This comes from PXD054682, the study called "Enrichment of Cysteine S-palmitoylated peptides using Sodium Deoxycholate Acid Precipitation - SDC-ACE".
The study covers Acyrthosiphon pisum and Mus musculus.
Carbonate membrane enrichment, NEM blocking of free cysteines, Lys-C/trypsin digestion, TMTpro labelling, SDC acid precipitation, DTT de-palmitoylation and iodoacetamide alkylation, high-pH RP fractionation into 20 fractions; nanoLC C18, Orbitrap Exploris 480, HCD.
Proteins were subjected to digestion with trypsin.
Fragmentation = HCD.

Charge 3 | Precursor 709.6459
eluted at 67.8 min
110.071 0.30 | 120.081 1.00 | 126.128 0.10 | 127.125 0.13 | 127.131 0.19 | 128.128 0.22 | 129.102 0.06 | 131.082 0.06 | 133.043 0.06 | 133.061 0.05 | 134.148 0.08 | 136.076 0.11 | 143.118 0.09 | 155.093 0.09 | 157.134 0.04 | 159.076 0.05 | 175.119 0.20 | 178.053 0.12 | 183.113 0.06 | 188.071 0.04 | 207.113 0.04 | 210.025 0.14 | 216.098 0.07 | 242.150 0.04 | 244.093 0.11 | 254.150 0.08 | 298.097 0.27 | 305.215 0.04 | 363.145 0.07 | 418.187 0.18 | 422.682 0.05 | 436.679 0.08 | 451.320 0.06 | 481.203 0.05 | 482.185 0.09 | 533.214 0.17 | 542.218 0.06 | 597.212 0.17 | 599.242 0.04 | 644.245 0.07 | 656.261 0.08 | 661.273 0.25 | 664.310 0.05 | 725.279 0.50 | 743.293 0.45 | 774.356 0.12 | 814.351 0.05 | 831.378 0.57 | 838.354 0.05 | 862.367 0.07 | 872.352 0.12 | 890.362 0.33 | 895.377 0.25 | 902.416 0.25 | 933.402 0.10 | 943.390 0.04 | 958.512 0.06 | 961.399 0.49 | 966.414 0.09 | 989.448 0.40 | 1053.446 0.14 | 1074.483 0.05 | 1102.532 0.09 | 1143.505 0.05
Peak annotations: 175.119 = y1 +R, 482.185 = y3 +C(cam)M(ox), 597.212 = y4 +D, 838.354 = y6 +LQ, 895.377 = y7 +G, 966.414 = y8 +A, 1053.446 = y9 +S, 298.097 = b2 +HC(cam), 542.218 = b4 +PF, 599.242 = b5 +G, 656.261 = b6 +G, 743.293 = b7 +S, 890.362 = b8 +F, 961.399 = b9 +A, 481.203 = b9^2, 1074.483 = b10 +L, 418.187 = y3-64, 533.214 = y4-64, 661.273 = y5-64, 774.356 = y6-64, 831.378 = y7-64, 902.416 = y8-64, 989.448 = y9-64, 1102.532 = y10-64, 872.352 = b8-18, 436.679 = b8-18^2, 943.390 = b9-18, 1143.505 = b11-18, 862.367 = a8, 933.402 = a9, 131.082 = int SA-28, 159.076 = int SA, 216.098 = int SAG, 242.150 = int LQ, 244.093 = int QD, 110.071 = imm(H), 120.081 = imm(F), 133.043 = imm(C(cam))
First choice: HC(cam)PFGGSFALSAGLQDC(cam)M(ox)R
Estimated probability: 99%
Chemical formula: C89H135N27O28S3
Precursor mass error: +1.3 ppm
Matched intensity: 73%
Backbone bonds with an ion: 14 of 18
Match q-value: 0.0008
Species: Mus musculus
Observed mass: 2125.916 Da